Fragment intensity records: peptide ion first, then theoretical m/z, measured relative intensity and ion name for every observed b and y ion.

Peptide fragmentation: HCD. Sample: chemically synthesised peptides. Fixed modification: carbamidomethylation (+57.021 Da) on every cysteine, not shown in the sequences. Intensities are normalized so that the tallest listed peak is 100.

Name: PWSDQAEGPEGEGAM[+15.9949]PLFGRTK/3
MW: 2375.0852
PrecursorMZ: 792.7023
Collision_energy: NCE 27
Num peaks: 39
147.113 2 y1
248.160 2 y2
284.139 42 b2
371.171 10 b3
404.262 1 y3
409.748 24 y7(2+)
461.283 22 y4
483.266 12 y8(2+)
486.198 15 b4
518.784 2 y9(2+)
547.295 11 y10(2+)
608.352 26 y5
611.816 2 y11(2+)
614.257 11 b5
640.327 8 y12(2+)
685.294 14 b6
721.436 6 y6
753.375 10 y14(2+)
781.885 31 y15(2+)
814.337 28 b7
818.488 100 y7
846.406 12 y16(2+)
871.358 10 b8
881.925 15 y17(2+)
945.954 11 y18(2+)
965.524 12 y8
1003.468 10 y19(2+)
1036.561 2 y9
1046.984 55 y20(2+)
1093.582 10 y10
1097.453 10 b10
1140.024 16 y21(2+)
1154.475 3 b11
1279.646 4 y12
1283.517 6 b12
1340.539 4 b13
1411.576 6 b14
1558.611 3 b15
1562.763 2 y15

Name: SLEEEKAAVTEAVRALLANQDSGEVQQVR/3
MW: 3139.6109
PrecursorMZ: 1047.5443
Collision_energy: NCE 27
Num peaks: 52
175.119 15 y1
201.123 21 b2
274.187 4 y2
330.166 13 b3
402.246 5 y3
459.209 14 b4
530.305 5 y4
588.251 23 b5
629.373 8 y5
665.821 1 y12(2+)
716.346 11 b6
757.396 8 b14(2+)
758.416 3 y6
778.905 2 y14(2+)
787.383 33 b7
792.915 4 b15(2+)
815.437 6 y7
849.457 18 b16(2+)
858.420 24 b8
892.474 13 y16(2+)
902.469 34 y8
905.999 20 b17(2+)
941.518 16 b18(2+)
942.008 20 y17(2+)
957.489 20 b9
977.527 18 y18(2+)
998.539 9 b19(2+)
1017.496 14 y9
1058.536 4 b10
1062.568 11 b20(2+)
1092.572 71 y20(2+)
1120.082 29 b21(2+)
1142.106 44 y21(2+)
1145.555 6 y10
1163.598 2 b22(2+)
1177.625 74 y22(2+)
1187.579 4 b11
1213.143 100 y23(2+)
1256.630 7 b24(2+)
1259.597 11 y11
1277.191 36 y24(2+)
1306.164 5 b25(2+)
1330.635 11 y12
1341.712 17 y25(2+)
1357.685 3 b13
1370.193 3 b26(2+)
1406.233 9 y26(2+)
1434.223 2 b27(2+)
1443.719 7 y13
1470.755 8 y27(2+)
1483.757 7 b28(2+)
1627.840 2 y15

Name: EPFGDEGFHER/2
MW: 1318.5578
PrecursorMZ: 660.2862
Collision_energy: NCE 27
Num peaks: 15
175.119 45 y1
227.103 8 b2
304.162 42 y2
441.220 55 y3
445.194 7 y7(2+)
473.704 40 y8(2+)
547.239 67 y9(2+)
588.289 16 y4
595.765 50 y10(2+)
645.310 91 y5
774.353 90 y6
889.380 38 y7
946.401 100 y8
1093.470 60 y9
1190.522 11 y10

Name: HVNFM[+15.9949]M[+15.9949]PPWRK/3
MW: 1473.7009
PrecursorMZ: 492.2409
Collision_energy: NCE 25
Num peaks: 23
147.113 5 y1
237.135 28 b2
249.627 1 b4(2+)
293.677 2 y4(2+)
303.214 2 y2
323.144 84 b5(2+)
342.203 47 y5(2+)
351.178 6 b3
396.662 25 b6(2+)
415.721 10 y6(2+)
489.238 6 y7(2+)
489.293 5 y3
498.246 37 b4
562.773 6 y8(2+)
586.346 36 y4
619.794 44 y9(2+)
645.281 36 b5
664.805 3 b10(2+)
669.328 24 y10(2+)
683.399 100 y5
792.317 13 b6
830.434 9 y6
977.470 1 y7

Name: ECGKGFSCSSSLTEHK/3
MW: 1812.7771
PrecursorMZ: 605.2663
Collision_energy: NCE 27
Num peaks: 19
147.113 72 y1
284.172 27 y2
290.081 34 b2
357.693 19 y6(2+)
401.209 23 y7(2+)
413.214 16 y3
444.725 18 y8(2+)
514.262 66 y4
524.740 29 y9(2+)
568.256 30 y10(2+)
627.346 69 y5
670.301 30 y12(2+)
679.287 16 b6
714.378 100 y6
762.859 93 y14(2+)
766.319 17 b7
801.410 67 y7
842.875 31 y15(2+)
888.442 88 y8

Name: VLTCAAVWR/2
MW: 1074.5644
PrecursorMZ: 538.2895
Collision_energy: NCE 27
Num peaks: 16
175.119 5 y1
213.160 35 b2
314.207 8 b3
361.198 11 y2
381.689 7 y6(2+)
432.213 35 y7(2+)
460.267 9 y3
474.238 1 b4
488.755 7 y8(2+)
531.304 20 y4
545.275 1 b5
602.341 34 y5
616.312 1 b6
762.372 39 y6
863.419 100 y7
976.503 8 y8

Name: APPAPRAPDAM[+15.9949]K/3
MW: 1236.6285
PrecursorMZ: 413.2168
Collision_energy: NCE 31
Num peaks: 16
147.113 18 y1
169.097 49 b2
266.150 3 b3
294.148 6 y2
365.185 17 y3
437.233 4 b9(2+)
451.232 23 y8(2+)
486.750 12 y9(2+)
535.277 100 y10(2+)
577.265 2 y5
583.803 5 y11(2+)
590.341 1 b6
648.302 2 y6
873.458 1 b9
901.456 17 y8
972.493 4 y9

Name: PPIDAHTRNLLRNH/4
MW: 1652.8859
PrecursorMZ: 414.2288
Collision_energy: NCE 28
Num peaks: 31
156.077 8 y1
195.113 1 b2
270.120 1 y2
270.156 1 y4(2+)
308.197 1 b3
316.164 1 b6(2+)
326.698 1 y5(2+)
334.842 1 b9(3+)
341.865 1 y8(3+)
372.537 1 b10(3+)
387.551 4 y9(3+)
410.231 15 b11(3+)
411.230 26 y10(3+)
423.224 15 b4
426.221 2 y3
449.573 9 y11(3+)
461.770 1 y7(2+)
462.265 2 b12(3+)
487.267 13 y12(3+)
494.261 2 b5
500.279 9 b13(3+)
501.759 1 b9(2+)
512.294 15 y8(2+)
519.618 100 y13(3+)
539.305 4 y4
558.301 1 b10(2+)
580.823 7 y9(2+)
616.342 16 y10(2+)
673.855 63 y11(2+)
730.397 27 y12(2+)
766.432 1 y6

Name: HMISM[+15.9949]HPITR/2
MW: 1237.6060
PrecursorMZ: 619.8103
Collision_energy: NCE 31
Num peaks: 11
175.119 19 y1
269.107 100 b2
276.167 10 y2
377.162 11 b6(2+)
382.191 27 b3
486.303 33 y4
551.281 12 y9(2+)
753.317 19 b6
857.430 39 y7
970.514 75 y8
1101.554 23 y9

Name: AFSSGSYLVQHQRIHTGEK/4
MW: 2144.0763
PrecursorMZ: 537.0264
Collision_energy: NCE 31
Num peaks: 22
147.113 95 y1
219.113 100 b2
306.145 19 b3
333.177 16 y3
434.225 47 y4
482.604 11 y12(3+)
484.767 12 y8(2+)
553.297 34 y9(2+)
565.969 11 y14(3+)
571.283 28 y5
571.294 28 b15(3+)
584.976 32 y15(3+)
613.987 56 y16(3+)
617.326 67 y10(2+)
642.998 68 y17(3+)
666.860 91 y11(2+)
723.402 88 y12(2+)
804.934 62 y13(2+)
848.450 44 y14(2+)
876.961 88 y15(2+)
920.477 27 y16(2+)
968.527 12 y8

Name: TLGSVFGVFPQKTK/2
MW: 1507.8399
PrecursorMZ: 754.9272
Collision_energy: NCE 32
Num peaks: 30
147.113 5 y1
215.139 40 b2
248.160 11 y2
272.160 17 b3
359.193 18 b4
376.255 14 y3
452.766 3 y8(2+)
458.261 7 b5
504.314 3 y4
526.300 12 y9(2+)
575.835 5 y10(2+)
601.367 100 y5
605.329 2 b6
619.351 3 y11(2+)
647.861 19 y12(2+)
662.351 2 b7
704.403 5 y13(2+)
748.435 52 y6
761.419 2 b8
847.504 12 y7
904.525 65 y8
908.488 1 b9
1005.540 1 b10
1051.594 89 y9
1133.599 1 b11
1150.662 17 y10
1237.694 7 y11
1294.715 40 y12
1362.742 1 b13
1407.799 1 y13

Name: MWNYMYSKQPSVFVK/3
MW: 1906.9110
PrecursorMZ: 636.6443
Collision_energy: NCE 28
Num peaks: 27
147.113 16 y1
197.128 5 y3(2+)
246.181 9 y2
318.127 38 b2
338.705 4 y6(2+)
393.250 11 y3
432.170 13 b3
466.782 3 y8(2+)
492.318 3 y4
510.298 4 y9(2+)
579.350 3 y5
591.830 10 y10(2+)
595.233 6 b4
616.765 1 b9(2+)
657.350 20 y11(2+)
676.403 56 y6
726.274 2 b5
738.881 28 y12(2+)
758.342 2 b12(2+)
795.903 100 y13(2+)
804.461 10 y7
888.943 64 y14(2+)
932.556 5 y8
1019.588 13 y9
1182.652 12 y10
1232.523 1 b9
1313.692 7 y11

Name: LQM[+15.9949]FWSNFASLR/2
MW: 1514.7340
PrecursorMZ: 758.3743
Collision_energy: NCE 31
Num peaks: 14
175.119 20 y1
242.150 56 b2
288.203 4 y2
375.235 16 y3
389.185 26 b3
446.272 16 y4
536.254 5 b4
593.341 11 y5
637.803 5 y10(2+)
707.383 23 y6
794.416 100 y7
980.495 97 y8
1127.563 78 y9
1274.599 49 y10